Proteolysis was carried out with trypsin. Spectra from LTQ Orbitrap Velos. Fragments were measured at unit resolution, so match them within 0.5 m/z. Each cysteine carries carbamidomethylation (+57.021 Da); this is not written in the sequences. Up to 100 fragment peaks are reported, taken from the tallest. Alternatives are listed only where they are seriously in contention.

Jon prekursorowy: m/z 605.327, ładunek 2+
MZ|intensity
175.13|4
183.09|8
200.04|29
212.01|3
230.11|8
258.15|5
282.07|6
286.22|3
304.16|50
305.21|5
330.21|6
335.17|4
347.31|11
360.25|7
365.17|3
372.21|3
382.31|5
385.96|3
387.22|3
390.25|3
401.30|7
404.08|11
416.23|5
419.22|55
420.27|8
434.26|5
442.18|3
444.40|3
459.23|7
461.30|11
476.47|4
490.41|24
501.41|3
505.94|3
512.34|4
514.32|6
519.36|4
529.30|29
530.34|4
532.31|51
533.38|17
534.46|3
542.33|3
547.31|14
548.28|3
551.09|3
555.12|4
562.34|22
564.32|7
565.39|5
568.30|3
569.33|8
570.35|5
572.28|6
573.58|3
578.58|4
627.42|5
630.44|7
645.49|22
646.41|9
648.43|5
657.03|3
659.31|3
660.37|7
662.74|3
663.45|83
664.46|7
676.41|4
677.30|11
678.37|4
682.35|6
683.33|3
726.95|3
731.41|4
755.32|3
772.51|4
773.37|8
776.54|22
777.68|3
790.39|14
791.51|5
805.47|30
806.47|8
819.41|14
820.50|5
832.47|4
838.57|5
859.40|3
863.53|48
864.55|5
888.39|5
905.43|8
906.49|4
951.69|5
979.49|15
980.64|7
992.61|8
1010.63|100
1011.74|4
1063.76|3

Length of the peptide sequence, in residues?
Peptide length = 11 residues.

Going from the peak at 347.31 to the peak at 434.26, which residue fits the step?
The observed gap, 86.95, agrees with the residue mass of serine (S), 87.03.

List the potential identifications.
{"AQFSITTTNVK": "99%"}

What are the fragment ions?
1010.63 → y9
663.45 → y6
863.53 → y8
200.04 → b2
529.30 → b5-18
645.49 → y6-18
776.54 → y7
562.34 → y5
547.31 → b5
347.31 → b3
461.30 → y4
183.09 → b2-17
992.61 → y9-18
360.25 → y3
664.46 → y6 M+1
630.44 → b6-18
330.21 → b3-17
434.26 → b4
864.55 → y8 M+1
648.43 → b6
416.23 → b4-18
1011.74 → y9 M+1
832.47 → b8-18
731.41 → b7-18
519.36 → a5
777.68 → y7 M+1
548.28 → b5 M+1

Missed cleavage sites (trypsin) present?
There are none.

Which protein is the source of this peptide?
Alpha-2-macroglobulin (JEQ12_014972, A0A836D4P6), residues 405 to 415 (other genes whose proteins hold it: 1).

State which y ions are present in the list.
y3, y4, y5, y6, y7, y8 and y9.